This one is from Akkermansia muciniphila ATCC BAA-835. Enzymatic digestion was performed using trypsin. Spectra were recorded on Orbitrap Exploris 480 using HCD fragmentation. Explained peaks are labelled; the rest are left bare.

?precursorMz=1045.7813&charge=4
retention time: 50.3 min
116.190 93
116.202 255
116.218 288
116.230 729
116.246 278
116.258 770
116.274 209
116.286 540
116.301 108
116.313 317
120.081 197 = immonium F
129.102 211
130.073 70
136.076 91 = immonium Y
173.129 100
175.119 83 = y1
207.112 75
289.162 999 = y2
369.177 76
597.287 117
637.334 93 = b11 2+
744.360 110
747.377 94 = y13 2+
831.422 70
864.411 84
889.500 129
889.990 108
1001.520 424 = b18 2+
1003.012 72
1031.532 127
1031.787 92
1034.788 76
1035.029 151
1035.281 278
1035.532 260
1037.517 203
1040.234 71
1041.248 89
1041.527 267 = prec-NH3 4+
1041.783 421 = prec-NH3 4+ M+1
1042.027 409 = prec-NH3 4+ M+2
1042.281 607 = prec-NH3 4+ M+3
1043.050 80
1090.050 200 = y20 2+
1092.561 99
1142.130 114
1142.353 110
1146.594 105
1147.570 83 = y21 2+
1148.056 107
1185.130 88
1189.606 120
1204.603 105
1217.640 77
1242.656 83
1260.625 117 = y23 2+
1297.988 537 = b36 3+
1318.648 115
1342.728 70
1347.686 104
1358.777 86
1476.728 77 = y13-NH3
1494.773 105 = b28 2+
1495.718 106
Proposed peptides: {"AREANVYRLAEVSSNIIDQCVAQGVPFGREYGGLLDNR": "low, 60%", "none of these": "low, 40%"}